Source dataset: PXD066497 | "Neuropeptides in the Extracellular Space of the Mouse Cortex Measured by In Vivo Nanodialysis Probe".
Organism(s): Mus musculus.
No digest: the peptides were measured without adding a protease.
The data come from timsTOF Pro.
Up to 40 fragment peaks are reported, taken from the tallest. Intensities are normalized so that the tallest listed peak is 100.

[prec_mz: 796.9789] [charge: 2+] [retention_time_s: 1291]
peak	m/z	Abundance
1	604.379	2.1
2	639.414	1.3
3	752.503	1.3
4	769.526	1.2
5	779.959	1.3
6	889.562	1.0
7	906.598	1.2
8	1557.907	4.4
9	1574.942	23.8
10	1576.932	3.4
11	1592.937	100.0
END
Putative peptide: QKESTLHLVLRLR
Probability correct: 90%
PTMs: none
Theoretical neutral mass: 1591.9522 Da
Error: -5.6 ppm
Bond coverage: 3 of 12
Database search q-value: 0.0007
Measured neutral mass: 1591.943 Da
Peak identities:
m/z 604.379: y10++
m/z 752.503: y6-NH3+
m/z 769.526: y6+
m/z 889.562: y7-NH3+
m/z 906.598: y7+